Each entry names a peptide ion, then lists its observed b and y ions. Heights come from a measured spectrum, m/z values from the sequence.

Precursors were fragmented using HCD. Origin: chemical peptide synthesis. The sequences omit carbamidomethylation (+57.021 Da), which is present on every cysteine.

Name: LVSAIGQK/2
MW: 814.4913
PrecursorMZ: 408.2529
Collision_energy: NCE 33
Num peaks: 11
147.1128 320 y1
213.1598 150 b2
275.1714 80 y2
300.1918 10 b3
332.1928 460 y3
371.2289 90 b4
445.2769 240 y4
516.3140 90 y5
541.3344 30 b6
603.3461 999 y6
702.4145 190 y7

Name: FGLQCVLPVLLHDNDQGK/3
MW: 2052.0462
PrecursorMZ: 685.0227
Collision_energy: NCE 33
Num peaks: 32
147.1128 70 y1
204.1343 140 y2
205.0972 360 b2
318.1812 200 b3
332.1928 160 y3
407.1779 200 y7^2
446.2398 100 b4
447.2198 40 y4
463.7200 70 y8^2
520.2620 100 y9^2
561.2627 150 y5
569.7962 40 y10^2
606.2704 40 b5
618.3226 999 y11^2
674.8646 380 y12^2
676.2897 250 y6
705.3389 60 b6
724.3988 110 y13^2
804.4141 190 y14^2
813.3486 569 y7
818.4229 70 b7
861.4376 20 b15^2
868.4434 30 y15^2
926.4326 330 y8
953.4962 20 y17^2
953.9777 20 b17^2
1014.5441 40 b9
1039.5167 230 y9
1138.5851 70 y10
1235.6378 659 y11
1348.7219 100 y12
1447.7904 20 y13

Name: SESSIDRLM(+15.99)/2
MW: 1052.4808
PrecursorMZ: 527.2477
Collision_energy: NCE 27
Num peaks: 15
166.0532 80 y1
217.0819 579 b2
279.1373 40 y2
304.1139 110 b3
332.1783 20 y5^2
375.6944 20 y6^2
391.1460 30 b4
419.2104 70 y7^2
435.2384 60 y3
550.2654 370 y4
663.3494 240 y5
750.3815 290 y6
775.3581 40 b7
837.4135 999 y7
888.4421 50 b8

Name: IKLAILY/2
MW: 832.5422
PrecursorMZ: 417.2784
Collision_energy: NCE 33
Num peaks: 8
182.0812 999 y1
242.1863 130 b2
295.1652 190 y2
355.2704 100 b3
426.3075 450 b4
539.3915 400 b5
652.4756 70 b6
720.4655 60 y6